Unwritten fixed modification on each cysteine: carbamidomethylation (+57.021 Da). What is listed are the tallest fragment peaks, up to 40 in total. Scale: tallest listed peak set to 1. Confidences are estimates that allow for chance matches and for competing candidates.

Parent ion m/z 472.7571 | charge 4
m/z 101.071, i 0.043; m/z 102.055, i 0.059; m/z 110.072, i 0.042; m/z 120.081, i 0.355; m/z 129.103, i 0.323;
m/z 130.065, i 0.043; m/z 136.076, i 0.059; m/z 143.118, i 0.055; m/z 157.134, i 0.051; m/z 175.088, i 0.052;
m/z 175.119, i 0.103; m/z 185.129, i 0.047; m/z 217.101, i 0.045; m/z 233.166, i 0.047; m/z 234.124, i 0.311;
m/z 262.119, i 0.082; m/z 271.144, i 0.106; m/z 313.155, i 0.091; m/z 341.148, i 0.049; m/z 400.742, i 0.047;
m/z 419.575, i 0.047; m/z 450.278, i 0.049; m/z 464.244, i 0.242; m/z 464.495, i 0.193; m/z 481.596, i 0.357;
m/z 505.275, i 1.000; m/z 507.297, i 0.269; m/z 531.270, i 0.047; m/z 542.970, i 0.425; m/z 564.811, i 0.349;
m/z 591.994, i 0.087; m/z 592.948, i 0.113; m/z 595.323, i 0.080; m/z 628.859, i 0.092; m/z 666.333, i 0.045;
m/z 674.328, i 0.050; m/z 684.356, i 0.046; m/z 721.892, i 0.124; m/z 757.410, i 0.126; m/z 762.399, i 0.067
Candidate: NFLAGEKDNVVRQIER
Reliability: firm
Mods: none
Theoretical neutral mass: 1886.9963 Da
Cleavages seen: 10 of 15
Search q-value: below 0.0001
Measured neutral mass: 1886.999 Da
Residues whose order the peaks leave open: G5-E6, V11-E15
Fragment assignments: imm. Q = 101.071; imm. E = 102.055; imm. F = 120.081; int(LA-28) = 157.134; y1 = 175.119; int(LA) = 185.129; a2 = 234.124; b2 = 262.119; y6^2+ = 400.742; y10^3+ = 419.575; y7^2+ = 450.278; y12^3+ = 481.596; y13^3+ = 505.275; y8^2+ = 507.297; y14^3+ = 542.970; y9^2+ = 564.811; y15^3+ = 591.994; y10^2+ = 628.859; y12^2+ = 721.892; y13^2+ = 757.410

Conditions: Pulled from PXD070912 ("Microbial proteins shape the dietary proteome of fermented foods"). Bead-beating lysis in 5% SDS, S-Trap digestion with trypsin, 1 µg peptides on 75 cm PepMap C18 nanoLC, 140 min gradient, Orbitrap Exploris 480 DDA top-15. Recorded for this sample: material: tempeh; extract: SDS lysate, S-Trap tryptic peptides. Digestion: trypsin. Instrument used: Orbitrap Exploris 480. Fragmentation used: HCD.